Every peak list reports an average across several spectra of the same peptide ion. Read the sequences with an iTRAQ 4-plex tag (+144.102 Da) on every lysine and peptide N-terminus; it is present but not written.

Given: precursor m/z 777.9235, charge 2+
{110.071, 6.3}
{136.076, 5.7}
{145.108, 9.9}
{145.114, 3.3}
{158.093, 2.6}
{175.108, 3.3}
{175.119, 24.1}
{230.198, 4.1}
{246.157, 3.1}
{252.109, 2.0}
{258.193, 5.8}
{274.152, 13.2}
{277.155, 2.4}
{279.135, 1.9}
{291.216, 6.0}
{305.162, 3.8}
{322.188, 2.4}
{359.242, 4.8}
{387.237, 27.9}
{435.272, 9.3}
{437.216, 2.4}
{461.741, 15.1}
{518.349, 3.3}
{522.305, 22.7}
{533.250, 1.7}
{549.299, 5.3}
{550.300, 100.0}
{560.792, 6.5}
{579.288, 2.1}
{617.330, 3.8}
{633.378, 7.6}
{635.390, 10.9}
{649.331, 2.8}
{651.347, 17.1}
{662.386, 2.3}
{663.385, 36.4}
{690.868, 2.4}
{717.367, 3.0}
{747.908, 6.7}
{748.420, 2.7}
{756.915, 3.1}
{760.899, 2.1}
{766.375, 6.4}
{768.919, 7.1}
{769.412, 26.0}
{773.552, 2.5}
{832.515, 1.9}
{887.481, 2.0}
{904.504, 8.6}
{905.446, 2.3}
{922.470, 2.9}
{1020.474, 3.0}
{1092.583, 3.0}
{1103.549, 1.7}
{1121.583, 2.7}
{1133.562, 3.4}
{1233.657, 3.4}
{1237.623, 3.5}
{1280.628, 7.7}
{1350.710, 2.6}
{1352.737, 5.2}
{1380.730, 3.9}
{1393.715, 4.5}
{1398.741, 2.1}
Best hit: IFLDRDSELFR (confidence 0.99)
Modifications: only the fixed ones; Formula: C68[13C]3H111N18[15N]O20; Calculated mass: 1553.8324 Da; Matched intensity: 40%; Backbone bonds with an ion: 8 of 10; Stretches of unproven order: F2-L3, S7-E8
Identified fragments:
{110.071, 6.3} "unassigned"
{136.076, 5.7} "unassigned"
{145.108, 9.9} "cleaved tag"
{145.114, 3.3} "unassigned"
{158.093, 2.6} "y1-NH3"
{175.108, 3.3} "unassigned"
{175.119, 24.1} "y1"
{230.198, 4.1} "a1"
{246.157, 3.1} "unassigned"
{252.109, 2.0} "unassigned"
{258.193, 5.8} "b1"
{274.152, 13.2} "unassigned"
{277.155, 2.4} "unassigned"
{279.135, 1.9} "unassigned"
{291.216, 6.0} "unassigned"
{305.162, 3.8} "y2-NH3"
{322.188, 2.4} "y2"
{359.242, 4.8} "unassigned"
{387.237, 27.9} "unassigned"
{435.272, 9.3} "y3"
{437.216, 2.4} "unassigned"
{461.741, 15.1} "y7++"
{518.349, 3.3} "b3"
{522.305, 22.7} "unassigned"
{533.250, 1.7} "unassigned"
{549.299, 5.3} "unassigned"
{550.300, 100.0} "unassigned"
{560.792, 6.5} "b8++"
{579.288, 2.1} "unassigned"
{617.330, 3.8} "b9++"
{633.378, 7.6} "b4"
{635.390, 10.9} "unassigned"
{649.331, 2.8} "y10++"
{651.347, 17.1} "y5"
{662.386, 2.3} "unassigned"
{663.385, 36.4} "unassigned"
{690.868, 2.4} "b10++"
{717.367, 3.0} "unassigned"
{747.908, 6.7} "unassigned"
{748.420, 2.7} "unassigned"
{756.915, 3.1} "unassigned"
{760.899, 2.1} "unassigned"
{766.375, 6.4} "y6"
{768.919, 7.1} "parent-H2O++"
{769.412, 26.0} "parent-NH3++"
{773.552, 2.5} "unassigned"
{832.515, 1.9} "unassigned"
{887.481, 2.0} "b6-NH3"
{904.504, 8.6} "b6"
{905.446, 2.3} "y7-NH3"
{922.470, 2.9} "y7"
{1020.474, 3.0} "y8-NH3"
{1092.583, 3.0} "unassigned"
{1103.549, 1.7} "b8-NH3"
{1121.583, 2.7} "unassigned"
{1133.562, 3.4} "y9-NH3"
{1233.657, 3.4} "b9"
{1237.623, 3.5} "unassigned"
{1280.628, 7.7} "y10-NH3"
{1350.710, 2.6} "unassigned"
{1352.737, 5.2} "a10"
{1380.730, 3.9} "b10"
{1393.715, 4.5} "unassigned"
{1398.741, 2.1} "unassigned"

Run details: Source organism: Plasmodium falciparum. Fragmentation: HCD.